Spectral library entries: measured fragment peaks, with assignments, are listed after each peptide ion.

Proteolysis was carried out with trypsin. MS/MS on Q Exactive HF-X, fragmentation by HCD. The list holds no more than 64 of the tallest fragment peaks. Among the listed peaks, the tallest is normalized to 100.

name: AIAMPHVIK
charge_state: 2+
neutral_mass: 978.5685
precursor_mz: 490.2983
mz: [157.136,201.126,752.356,593.385,795.465,260.200,185.131,881.400,147.115,120.083,129.104,136.077,493.163,256.169,229.121,235.124,207.115,536.271,130.088,522.299,334.191,637.327,863.386,102.057,378.134,622.208,744.473,724.425,375.230,640.376,649.359,175.122,199.183,263.106,185.167,202.085,197.131,447.281,359.270,204.138,574.370,104.055,110.073,183.116,242.153,143.120,508.277,231.064,136.064,437.198,362.211,196.147,175.093,653.297,297.195,604.196,451.234,187.147,306.148,496.332,461.280,224.142,127.088,673.442]
relInt: [100,70,53,46,45,44,42,40,34,32,29,28,26,26,25,20,16,16,15,15,13,12,11,11,10,10,10,10,10,9,9,8,8,7,7,7,7,7,7,7,7,6,6,6,6,6,6,6,6,6,6,6,6,5,5,5,5,5,5,5,5,5,5,5]
assignment: ["a2+",null,null,"y5+","y7+","y2+","b2+",null,"y1+",null,"y1-H2O+",null,null,"b3+",null,null,null,null,"y1-NH3+",null,"int. PHV",null,null,null,null,null,null,"y6+",null,null,null,null,null,null,null,null,null,"int. PHVI","y3+",null,null,"Imm-M","Imm-H",null,null,null,null,null,null,null,null,null,null,null,"y5++",null,null,null,null,"y4+",null,null,null,null]
Certainty: 99%

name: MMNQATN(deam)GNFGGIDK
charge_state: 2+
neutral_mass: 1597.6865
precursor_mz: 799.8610
mz: [1023.487,1094.526,235.096,243.112,783.451,922.437,263.092,807.411,489.272,187.092,262.143,104.055,377.136,394.162,636.346,782.478,1336.626,1205.563,314.150,505.195,132.078,576.234,226.085,600.352,651.300,432.250,147.115,129.104,445.192,246.093,1222.583,1076.519,427.232,374.154,559.327,791.369,175.121,781.435,374.244,635.800,750.391,1206.550,686.343,261.159,428.162,101.073,120.083,297.124,531.210,375.228,1319.630,637.341,559.210,410.208,1077.508,200.106,642.788,542.179,300.948,1478.634,190.075,357.128,540.323,142.070]
relInt: [100,86,59,54,49,45,45,44,38,36,33,31,28,24,23,21,20,20,18,18,18,16,16,16,15,15,14,14,13,12,11,11,10,10,9,9,9,9,8,8,8,8,8,8,8,7,7,7,7,7,7,6,6,6,6,6,6,6,5,5,5,5,5,5]
assignment: ["y10+","y11+","a2+","int. NQ",null,"y9+","b2+","y8+","y5+",null,"y2+","Imm-M","b3+",null,"y6+",null,"y13+","y12-NH3+","int. NQA","b4+",null,"b5+",null,null,null,"y4+","y1+","y1-H2O+","int. MNQA","int. MN","y12+","y11-H2O+",null,"int. MNQ",null,null,null,null,null,null,"y7+",null,null,null,null,"Imm-Q","Imm-F",null,null,"y3+",null,null,"b5-NH3+",null,"y11-NH3+","int. QA",null,null,null,null,null,null,null,null]
Certainty: 99%